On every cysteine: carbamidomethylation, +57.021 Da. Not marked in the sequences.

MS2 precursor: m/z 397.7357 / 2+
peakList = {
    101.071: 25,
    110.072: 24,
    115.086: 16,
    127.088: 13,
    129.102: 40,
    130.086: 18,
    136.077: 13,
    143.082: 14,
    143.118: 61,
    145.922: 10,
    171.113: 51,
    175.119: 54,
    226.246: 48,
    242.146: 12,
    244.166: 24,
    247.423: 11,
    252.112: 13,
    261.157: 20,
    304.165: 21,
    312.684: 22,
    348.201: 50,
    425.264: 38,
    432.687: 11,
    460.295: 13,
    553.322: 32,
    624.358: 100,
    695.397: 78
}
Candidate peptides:
1. VAAQHLR: near certain, 98%
Theoretical neutral mass: 793.4559 Da
Precursor error: +1.2 ppm
Explained intensity: 72%
Backbone bonds with an ion: 5 of 6
Precursor neutral mass: 793.457 Da
Order not fixed by the main ion series: H5-L6
Assignments: 175.119 y1, 425.264 y3, 553.322 y4, 624.358 y5, 312.684 y5 2+, 695.397 y6, 348.201 y6 2+, 171.113 b2, 242.146 b3, 304.165 y5-NH3 2+, 143.118 a2, 115.086 internal-AA-CO, 143.082 internal-AA, 101.071 immonium Q, 110.072 immonium H

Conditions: Peptides were produced with trypsin as the protease. Spectra were acquired on Orbitrap Exploris 480.